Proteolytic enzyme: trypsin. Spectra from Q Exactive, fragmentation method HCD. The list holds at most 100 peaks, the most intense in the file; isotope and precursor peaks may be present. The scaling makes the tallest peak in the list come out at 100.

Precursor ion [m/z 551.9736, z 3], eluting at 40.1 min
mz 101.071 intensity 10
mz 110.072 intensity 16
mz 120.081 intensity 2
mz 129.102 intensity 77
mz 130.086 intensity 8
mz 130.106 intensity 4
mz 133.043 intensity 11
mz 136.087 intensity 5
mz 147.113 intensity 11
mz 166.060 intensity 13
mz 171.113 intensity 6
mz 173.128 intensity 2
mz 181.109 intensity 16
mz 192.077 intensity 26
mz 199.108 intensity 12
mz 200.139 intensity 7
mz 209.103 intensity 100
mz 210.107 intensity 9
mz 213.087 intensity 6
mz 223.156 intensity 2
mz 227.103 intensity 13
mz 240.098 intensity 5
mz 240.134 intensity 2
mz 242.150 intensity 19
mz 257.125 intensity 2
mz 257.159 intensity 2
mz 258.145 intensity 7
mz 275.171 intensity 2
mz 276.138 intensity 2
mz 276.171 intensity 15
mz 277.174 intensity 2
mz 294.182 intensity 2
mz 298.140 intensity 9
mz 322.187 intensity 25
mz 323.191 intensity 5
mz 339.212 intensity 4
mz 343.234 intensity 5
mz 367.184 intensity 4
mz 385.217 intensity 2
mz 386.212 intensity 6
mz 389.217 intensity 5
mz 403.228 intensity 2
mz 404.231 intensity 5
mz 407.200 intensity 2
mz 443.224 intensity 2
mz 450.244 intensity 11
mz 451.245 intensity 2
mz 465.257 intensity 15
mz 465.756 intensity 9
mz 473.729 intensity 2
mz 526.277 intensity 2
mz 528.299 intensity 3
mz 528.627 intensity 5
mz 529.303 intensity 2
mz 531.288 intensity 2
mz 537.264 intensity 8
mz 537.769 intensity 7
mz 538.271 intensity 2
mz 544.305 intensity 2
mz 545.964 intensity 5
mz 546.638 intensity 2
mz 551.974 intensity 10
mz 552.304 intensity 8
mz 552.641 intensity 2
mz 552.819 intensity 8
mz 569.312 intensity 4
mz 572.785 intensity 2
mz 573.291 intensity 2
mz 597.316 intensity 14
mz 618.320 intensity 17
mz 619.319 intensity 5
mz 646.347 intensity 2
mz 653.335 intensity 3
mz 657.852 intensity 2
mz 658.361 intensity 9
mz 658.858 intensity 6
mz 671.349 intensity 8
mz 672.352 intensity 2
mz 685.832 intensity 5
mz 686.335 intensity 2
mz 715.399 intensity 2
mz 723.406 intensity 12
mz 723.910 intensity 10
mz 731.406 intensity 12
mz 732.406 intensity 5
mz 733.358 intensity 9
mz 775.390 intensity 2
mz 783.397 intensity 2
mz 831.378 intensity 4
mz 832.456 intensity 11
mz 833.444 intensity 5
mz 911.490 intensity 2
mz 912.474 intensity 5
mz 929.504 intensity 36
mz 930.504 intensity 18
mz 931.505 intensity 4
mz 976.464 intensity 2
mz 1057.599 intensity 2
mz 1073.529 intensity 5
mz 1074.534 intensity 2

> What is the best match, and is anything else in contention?
AHIQFKPTLSQQQK
P(correct): 99%

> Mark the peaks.
ion	m/z
immonium Q	101.071
immonium H	110.072
immonium F	120.081
y1-H2O	129.102
y1-NH3	130.086
y1-H2O iso1	130.106
y1	147.113
int(PT-CO)	171.113
a2	181.109
int(PT)	199.108
b2	209.103
b2 iso1	210.107
int(IQ)	242.150
int(QQ)	257.125
y2-H2O	257.159
y2-NH3	258.145
y2	275.171
int(FK)	276.171
int(FK) iso1	277.174
b3	322.187
b3 iso1	323.191
y3-H2O	385.217
int(IQF)	389.217
y3	403.228
int(QFK)	404.231
b4	450.244
b4 iso1	451.245
y8²⁺	465.257
y8²⁺ iso1	465.756
int(HIQF)	526.277
y4	531.288
precursor-H2O³⁺	545.964
precursor³⁺	551.974
precursor³⁺ iso1	552.304
precursor³⁺ iso2	552.641
b5	597.316
y5	618.320
y5 iso1	619.319
y12²⁺	723.406
y12²⁺ iso1	723.910
y6	731.406
y6 iso1	732.406
y7	832.456
y8-H2O	911.490
y8-NH3	912.474
y8	929.504
y8 iso1	930.504
y8 iso2	931.505
y9	1057.599
Probably mixed in: NLREGTC[+57.0215]PEAPTDEC[+57.0215]KPVK, 4+, precursor 551.01. Ions: y3 343.234, b6 671.349, b7 831.378, y9 1073.529